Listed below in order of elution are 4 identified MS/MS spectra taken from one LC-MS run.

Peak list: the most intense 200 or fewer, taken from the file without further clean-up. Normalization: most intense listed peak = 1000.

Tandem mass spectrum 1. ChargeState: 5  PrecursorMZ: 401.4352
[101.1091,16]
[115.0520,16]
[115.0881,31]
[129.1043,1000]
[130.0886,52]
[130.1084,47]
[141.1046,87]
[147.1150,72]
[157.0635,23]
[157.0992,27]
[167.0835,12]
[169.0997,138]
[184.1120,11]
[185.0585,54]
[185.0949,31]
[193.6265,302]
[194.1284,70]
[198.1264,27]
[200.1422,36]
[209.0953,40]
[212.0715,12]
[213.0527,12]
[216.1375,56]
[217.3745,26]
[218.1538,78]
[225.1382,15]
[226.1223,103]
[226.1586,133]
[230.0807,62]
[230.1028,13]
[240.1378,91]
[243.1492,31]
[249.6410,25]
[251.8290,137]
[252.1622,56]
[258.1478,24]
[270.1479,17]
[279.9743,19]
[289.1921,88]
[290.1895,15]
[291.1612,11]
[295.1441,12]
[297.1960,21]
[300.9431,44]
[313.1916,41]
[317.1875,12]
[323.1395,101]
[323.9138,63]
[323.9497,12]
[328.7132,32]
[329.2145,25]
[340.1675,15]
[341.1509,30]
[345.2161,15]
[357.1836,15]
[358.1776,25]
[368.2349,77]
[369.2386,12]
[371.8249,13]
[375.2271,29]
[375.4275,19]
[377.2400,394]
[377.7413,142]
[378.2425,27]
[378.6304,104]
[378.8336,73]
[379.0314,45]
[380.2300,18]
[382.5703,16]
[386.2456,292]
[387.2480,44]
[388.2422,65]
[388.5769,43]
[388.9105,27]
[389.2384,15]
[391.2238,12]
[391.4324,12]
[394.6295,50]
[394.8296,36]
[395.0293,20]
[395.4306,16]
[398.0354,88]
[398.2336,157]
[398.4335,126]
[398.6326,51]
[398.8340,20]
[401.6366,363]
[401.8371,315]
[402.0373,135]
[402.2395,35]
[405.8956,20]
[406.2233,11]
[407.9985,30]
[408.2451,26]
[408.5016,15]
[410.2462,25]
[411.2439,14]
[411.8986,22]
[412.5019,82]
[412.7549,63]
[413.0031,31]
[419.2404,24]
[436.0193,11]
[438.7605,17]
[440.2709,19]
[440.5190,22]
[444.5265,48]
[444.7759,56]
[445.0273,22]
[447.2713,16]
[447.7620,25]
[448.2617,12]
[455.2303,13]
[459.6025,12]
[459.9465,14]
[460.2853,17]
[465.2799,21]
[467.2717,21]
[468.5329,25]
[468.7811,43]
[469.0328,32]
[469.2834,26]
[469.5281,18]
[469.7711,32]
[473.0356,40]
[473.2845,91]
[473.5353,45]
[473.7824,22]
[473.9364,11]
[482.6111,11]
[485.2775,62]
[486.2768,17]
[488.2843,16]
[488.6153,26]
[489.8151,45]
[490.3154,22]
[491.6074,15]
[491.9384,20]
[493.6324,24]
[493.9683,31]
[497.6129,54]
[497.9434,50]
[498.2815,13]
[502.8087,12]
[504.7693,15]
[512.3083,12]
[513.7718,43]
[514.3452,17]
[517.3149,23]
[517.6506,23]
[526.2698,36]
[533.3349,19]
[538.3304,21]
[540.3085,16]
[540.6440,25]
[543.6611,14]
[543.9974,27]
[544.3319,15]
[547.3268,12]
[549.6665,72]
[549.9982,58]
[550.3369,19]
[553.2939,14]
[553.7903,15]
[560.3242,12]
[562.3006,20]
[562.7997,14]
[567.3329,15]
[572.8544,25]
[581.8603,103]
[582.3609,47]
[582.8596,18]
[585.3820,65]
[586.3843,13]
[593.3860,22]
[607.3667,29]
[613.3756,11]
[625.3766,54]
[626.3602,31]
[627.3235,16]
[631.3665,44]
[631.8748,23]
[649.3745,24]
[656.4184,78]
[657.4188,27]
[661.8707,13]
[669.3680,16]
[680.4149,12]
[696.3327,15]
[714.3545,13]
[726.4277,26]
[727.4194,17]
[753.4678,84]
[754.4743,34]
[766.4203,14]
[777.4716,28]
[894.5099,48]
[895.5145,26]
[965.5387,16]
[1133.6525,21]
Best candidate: NNKPATSKPSPKPAAKPAAK
Est. probability: 90%
Annotated peaks: 101.1091 is imm. K, 129.1043 is y1-H2O, 130.0886 is y1-NH3, 130.1084 is y1-H2O isotope, 147.1150 is y1, 193.6265 is y4++, 194.1284 is y4++ isotope, 200.1422 is y2-H2O, 212.0715 is b2-NH3, 218.1538 is y2, 240.1378 is PAA internal, 251.8290 is y8+++, 252.1622 is y8+++ isotope, 270.1479 is PAT internal, 289.1921 is y3, 297.1960 is KPA internal, 313.1916 is SKP internal, 317.1875 is TSK internal, 328.7132 is y7++, 329.2145 is y7++ isotope, 340.1675 is b3-NH3, 357.1836 is PATS internal, 368.2349 is y4-H2O, 369.2386 is y4-H2O isotope, 377.2400 is y8++, 377.7413 is y8++ isotope, 378.2425 is y8++ 2nd isotope, 378.6304 is y19^5, 378.8336 is y19^5 isotope, 379.0314 is y19^5 2nd isotope, 386.2456 is y4, 387.2480 is y4 isotope, 388.2422 is y12+++, 388.5769 is y12+++ isotope, 388.9105 is y12+++ 2nd isotope, 398.0354 is precursor-NH3^5, 398.2336 is precursor-NH3^5 isotope, 398.4335 is precursor-NH3^5 2nd isotope, 398.6326 is precursor-NH3^5 3rd isotope, 410.2462 is KPSP internal, 411.2439 is NKPA internal, 485.2775 is PATSK internal, 486.2768 is PATSK internal isotope, 489.8151 is y10++, 490.3154 is y10++ isotope, 493.6324 is y15+++, 493.9683 is y15+++ isotope, 504.7693 is b10-NH3++, 514.3452 is y5, 517.3149 is y16+++, 517.6506 is y16+++ isotope, 533.3349 is y11++, 549.6665 is y17+++, 549.9982 is y17+++ isotope, 550.3369 is y17+++ 2nd isotope, 553.2939 is b11-NH3++, 553.7903 is b11-NH3++ isotope, 572.8544 is y12-H2O++, 581.8603 is y12++, 582.3609 is y12++ isotope, 582.8596 is y12++ 2nd isotope, 585.3820 is y6, 586.3843 is y6 isotope, 593.3860 is PKPAAK internal, 656.4184 is y7, 657.4188 is y7 isotope, 680.4149 is y14-H2O++, 753.4678 is y8, 754.4743 is y8 isotope

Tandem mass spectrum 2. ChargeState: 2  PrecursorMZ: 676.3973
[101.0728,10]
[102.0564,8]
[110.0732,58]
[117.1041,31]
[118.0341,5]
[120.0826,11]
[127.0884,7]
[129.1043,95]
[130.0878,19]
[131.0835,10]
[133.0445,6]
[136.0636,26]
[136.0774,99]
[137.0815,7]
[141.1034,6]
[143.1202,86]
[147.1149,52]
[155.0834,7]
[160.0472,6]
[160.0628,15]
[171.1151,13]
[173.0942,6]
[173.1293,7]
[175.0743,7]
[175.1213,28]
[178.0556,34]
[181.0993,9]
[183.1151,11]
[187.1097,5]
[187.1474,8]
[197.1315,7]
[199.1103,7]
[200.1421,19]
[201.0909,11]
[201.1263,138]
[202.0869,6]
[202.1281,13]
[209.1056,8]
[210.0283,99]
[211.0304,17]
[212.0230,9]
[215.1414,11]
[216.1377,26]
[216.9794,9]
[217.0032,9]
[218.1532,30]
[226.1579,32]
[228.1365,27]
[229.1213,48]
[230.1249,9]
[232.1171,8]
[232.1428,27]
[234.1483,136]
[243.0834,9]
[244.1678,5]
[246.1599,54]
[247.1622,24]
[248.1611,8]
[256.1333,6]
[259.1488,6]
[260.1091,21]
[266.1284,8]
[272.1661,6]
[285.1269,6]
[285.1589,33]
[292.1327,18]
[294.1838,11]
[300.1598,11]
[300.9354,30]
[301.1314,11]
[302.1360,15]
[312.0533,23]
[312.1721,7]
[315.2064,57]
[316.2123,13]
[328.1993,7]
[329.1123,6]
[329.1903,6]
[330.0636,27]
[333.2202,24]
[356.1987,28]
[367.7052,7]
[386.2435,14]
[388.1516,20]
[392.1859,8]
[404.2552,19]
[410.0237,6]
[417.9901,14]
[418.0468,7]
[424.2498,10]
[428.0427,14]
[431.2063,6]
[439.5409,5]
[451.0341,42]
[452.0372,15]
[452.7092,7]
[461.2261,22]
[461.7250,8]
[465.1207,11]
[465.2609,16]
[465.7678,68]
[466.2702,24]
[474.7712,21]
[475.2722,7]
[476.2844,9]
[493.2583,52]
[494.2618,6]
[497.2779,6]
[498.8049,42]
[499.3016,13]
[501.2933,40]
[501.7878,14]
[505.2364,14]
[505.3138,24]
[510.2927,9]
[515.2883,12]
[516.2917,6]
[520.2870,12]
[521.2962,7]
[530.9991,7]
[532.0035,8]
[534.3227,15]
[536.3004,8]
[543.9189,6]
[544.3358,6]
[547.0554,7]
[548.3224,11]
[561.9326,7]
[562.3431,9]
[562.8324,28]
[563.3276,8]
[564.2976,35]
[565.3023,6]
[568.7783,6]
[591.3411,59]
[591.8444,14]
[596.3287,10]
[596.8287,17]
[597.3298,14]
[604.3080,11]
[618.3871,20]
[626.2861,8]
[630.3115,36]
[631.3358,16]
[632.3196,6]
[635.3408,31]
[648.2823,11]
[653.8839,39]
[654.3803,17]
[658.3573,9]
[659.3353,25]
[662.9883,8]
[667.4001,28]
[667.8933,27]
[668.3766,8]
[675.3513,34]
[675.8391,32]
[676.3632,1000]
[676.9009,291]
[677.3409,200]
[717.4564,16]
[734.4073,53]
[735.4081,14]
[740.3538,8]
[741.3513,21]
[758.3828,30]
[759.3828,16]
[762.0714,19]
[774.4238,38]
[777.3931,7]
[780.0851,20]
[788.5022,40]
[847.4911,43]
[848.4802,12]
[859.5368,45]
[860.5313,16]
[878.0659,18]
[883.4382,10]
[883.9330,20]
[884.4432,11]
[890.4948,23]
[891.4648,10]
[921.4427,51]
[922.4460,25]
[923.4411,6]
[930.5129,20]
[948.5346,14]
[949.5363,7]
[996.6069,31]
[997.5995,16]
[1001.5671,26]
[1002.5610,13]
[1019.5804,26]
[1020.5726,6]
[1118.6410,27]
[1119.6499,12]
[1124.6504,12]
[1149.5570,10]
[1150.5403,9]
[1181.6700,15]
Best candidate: (+57.02)-LGGAHAAVITAVSK
Est. probability: 90%
Annotated peaks: 110.0732 is imm. H, 129.1043 is y1-H2O, 130.0878 is y1-NH3, 143.1202 is a1, 147.1149 is y1, 155.0834 is TA-H2O internal, 171.1151 is b1, 173.0942 is TA internal, 187.1097 is VS internal, 187.1474 is IT-CO internal, 197.1315 is IT-H2O internal, 200.1421 is a2, 209.1056 is AH internal, 215.1414 is IT internal, 216.1377 is y2-H2O, 228.1365 is b2, 234.1483 is y2, 266.1284 is GAH internal, 272.1661 is TAV internal, 285.1589 is b3, 315.2064 is y3-H2O, 316.2123 is y3-H2O isotope, 333.2202 is y3, 356.1987 is b4, 367.7052 is b8++, 386.2435 is y4-H2O, 404.2552 is y4, 424.2498 is b9++, 465.2609 is a5, 465.7678 is b10-H2O++, 466.2702 is b10-H2O++ isotope, 474.7712 is b10++, 475.2722 is b10++ isotope, 493.2583 is b5, 494.2618 is b5 isotope, 498.8049 is y10++, 501.2933 is b11-H2O++, 505.3138 is y5, 510.2927 is b11++, 534.3227 is y11++, 536.3004 is a6, 562.8324 is y12++, 564.2976 is b6, 565.3023 is b6 isotope, 591.3411 is y13++, 591.8444 is y13++ isotope, 618.3871 is y6, 635.3408 is b7, 667.4001 is precursor-H2O++, 667.8933 is precursor-NH3++, 717.4564 is y7, 734.4073 is b8, 735.4081 is b8 isotope, 788.5022 is y8, 847.4911 is b9, 859.5368 is y9, 930.5129 is b10-H2O, 948.5346 is b10, 949.5363 is b10 isotope, 996.6069 is y10, 1001.5671 is b11-H2O, 1019.5804 is b11, 1118.6410 is b12, 1119.6499 is b12 isotope, 1124.6504 is y12, 1181.6700 is y13

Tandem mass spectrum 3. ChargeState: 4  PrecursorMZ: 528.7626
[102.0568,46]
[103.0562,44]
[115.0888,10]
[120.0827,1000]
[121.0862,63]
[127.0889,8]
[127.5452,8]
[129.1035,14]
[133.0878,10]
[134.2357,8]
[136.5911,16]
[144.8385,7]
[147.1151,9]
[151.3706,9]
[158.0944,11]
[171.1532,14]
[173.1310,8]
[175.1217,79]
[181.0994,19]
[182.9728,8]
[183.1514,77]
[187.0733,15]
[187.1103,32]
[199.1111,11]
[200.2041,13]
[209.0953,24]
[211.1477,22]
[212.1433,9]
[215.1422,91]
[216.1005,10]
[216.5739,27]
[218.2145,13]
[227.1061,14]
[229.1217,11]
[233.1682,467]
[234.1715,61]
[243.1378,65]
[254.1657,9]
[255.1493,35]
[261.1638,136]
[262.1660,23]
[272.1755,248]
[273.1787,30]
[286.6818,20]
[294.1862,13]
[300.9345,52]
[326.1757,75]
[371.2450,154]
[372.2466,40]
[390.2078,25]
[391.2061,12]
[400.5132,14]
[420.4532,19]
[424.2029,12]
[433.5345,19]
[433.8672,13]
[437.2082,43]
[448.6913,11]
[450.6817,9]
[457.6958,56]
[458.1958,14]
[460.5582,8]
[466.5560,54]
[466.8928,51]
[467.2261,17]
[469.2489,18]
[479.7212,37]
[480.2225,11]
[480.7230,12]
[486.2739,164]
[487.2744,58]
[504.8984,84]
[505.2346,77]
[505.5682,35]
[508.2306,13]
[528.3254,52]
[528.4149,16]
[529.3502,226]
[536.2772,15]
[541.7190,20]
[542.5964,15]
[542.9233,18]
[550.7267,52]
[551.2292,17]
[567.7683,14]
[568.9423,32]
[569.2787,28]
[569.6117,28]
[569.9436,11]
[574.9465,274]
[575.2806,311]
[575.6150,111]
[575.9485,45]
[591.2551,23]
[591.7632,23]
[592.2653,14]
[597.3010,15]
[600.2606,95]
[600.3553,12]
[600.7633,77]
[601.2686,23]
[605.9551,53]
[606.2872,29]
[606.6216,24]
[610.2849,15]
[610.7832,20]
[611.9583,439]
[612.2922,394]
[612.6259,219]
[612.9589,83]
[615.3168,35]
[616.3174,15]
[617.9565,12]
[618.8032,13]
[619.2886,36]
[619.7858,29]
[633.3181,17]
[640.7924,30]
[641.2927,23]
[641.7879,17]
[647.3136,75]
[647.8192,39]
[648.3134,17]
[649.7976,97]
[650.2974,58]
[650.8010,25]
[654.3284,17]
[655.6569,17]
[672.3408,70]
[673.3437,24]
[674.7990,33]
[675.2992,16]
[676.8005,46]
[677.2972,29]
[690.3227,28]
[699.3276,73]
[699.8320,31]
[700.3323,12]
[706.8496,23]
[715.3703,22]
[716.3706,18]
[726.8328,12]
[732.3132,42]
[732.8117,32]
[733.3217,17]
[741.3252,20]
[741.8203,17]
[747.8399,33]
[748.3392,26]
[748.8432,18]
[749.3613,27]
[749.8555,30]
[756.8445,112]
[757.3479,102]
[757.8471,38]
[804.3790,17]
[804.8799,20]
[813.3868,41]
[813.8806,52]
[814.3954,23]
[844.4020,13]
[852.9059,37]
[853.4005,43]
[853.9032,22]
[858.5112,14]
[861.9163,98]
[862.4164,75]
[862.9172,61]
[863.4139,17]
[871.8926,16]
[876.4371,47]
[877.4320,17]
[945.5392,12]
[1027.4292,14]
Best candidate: FLEPIDVVVADGFGEDVPR with a calcium ion in place of two protons (+37.947 Da) (unlocalised)
Est. probability: 90%
Annotated peaks: 102.0568 is imm. E, 120.0827 is imm. F, 121.0862 is imm. F isotope, 136.5911 is y2++, 158.0944 is y1-NH3, 175.1217 is y1, 183.1514 is PI-CO internal, 187.0733 is GE internal, 199.1111 is EP-CO internal, 209.0953 is EP-H2O internal, 211.1477 is PI internal, 215.1422 is LE-CO internal, 227.1061 is EP internal, 229.1217 is ID internal, 233.1682 is a2, 234.1715 is a2 isotope, 243.1378 is LE internal, 254.1657 is y2-H2O, 255.1493 is y2-NH3, 261.1638 is b2, 262.1660 is b2 isotope, 272.1755 is y2, 273.1787 is y2 isotope, 326.1757 is PID internal, 371.2450 is y3, 372.2466 is y3 isotope, 390.2078 is b3, 469.2489 is b4-H2O, 486.2739 is y4, 487.2744 is y4 isotope, 541.7190 is y10-H2O++, 550.7267 is y10++, 551.2292 is y10++ isotope, 591.2551 is y11-H2O++, 597.3010 is y5-H2O, 600.2606 is y11++, 600.7633 is y11++ isotope, 601.2686 is y11++ 2nd isotope, 615.3168 is y5, 616.3174 is y5 isotope, 640.7924 is y12-H2O++, 641.2927 is y12-H2O++ isotope, 649.7976 is y12++, 650.2974 is y12++ isotope, 650.8010 is y12++ 2nd isotope, 654.3284 is y6-H2O, 672.3408 is y6, 673.3437 is y6 isotope, 690.3227 is y13-H2O++, 699.3276 is y13++, 699.8320 is y13++ isotope, 700.3323 is y13++ 2nd isotope, 715.3703 is b6, 716.3706 is b6 isotope, 747.8399 is y14-H2O++, 748.3392 is y14-H2O++ isotope, 748.8432 is y14-H2O++ 2nd isotope, 756.8445 is y14++, 757.3479 is y14++ isotope, 757.8471 is y14++ 2nd isotope, 804.3790 is y15-H2O++, 804.8799 is y15-NH3++, 813.3868 is y15++, 852.9059 is y16-H2O++, 853.4005 is y16-NH3++, 853.9032 is y16-NH3++ isotope, 861.9163 is y16++, 862.4164 is y16++ isotope, 862.9172 is y16++ 2nd isotope, 863.4139 is y16++ 3rd isotope, 876.4371 is y8

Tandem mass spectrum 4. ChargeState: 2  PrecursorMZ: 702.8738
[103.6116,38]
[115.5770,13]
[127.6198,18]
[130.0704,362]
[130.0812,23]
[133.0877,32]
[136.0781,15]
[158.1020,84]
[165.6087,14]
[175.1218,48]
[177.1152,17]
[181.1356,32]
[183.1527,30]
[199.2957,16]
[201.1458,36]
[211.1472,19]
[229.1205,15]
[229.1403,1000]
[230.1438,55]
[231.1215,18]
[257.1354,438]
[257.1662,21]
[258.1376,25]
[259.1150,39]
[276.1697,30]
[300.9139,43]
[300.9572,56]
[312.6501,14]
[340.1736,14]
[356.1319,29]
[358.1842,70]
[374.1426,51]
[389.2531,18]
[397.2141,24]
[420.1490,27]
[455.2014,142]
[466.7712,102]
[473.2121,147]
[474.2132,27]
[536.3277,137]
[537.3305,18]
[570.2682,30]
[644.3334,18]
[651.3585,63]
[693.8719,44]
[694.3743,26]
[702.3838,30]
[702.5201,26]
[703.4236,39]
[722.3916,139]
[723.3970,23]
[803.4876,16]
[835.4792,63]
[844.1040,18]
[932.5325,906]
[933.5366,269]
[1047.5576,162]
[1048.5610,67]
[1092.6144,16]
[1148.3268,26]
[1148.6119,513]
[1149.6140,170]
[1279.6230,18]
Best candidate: (+26.02)-VMTDPIADFLTR
Est. probability: 85%
Annotated peaks: 175.1218 is y1, 183.1527 is PI-CO internal, 211.1472 is PI internal, 229.1403 is a2, 230.1438 is a2 isotope, 257.1354 is b2, 258.1376 is b2 isotope, 276.1697 is y2, 340.1736 is b3-H2O, 358.1842 is b3, 389.2531 is y3, 397.2141 is DPIA internal, 455.2014 is b4-H2O, 466.7712 is y8++, 473.2121 is b4, 474.2132 is b4 isotope, 536.3277 is y4, 537.3305 is y4 isotope, 570.2682 is b5, 651.3585 is y5, 693.8719 is precursor-H2O++, 694.3743 is precursor-H2O++ isotope, 722.3916 is y6, 723.3970 is y6 isotope, 835.4792 is y7, 932.5325 is y8, 933.5366 is y8 isotope, 1047.5576 is y9, 1048.5610 is y9 isotope, 1148.6119 is y10, 1149.6140 is y10 isotope

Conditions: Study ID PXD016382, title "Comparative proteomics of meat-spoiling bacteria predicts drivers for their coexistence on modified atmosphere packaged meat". Experimental condition: material: bacterial cells; medium: meat simulation medium; time: exponential growth phase. The peptides come from proteins digested with trypsin. The peptide ions were fragmented by HCD; the mass spectrometer was Q Exactive HF-X.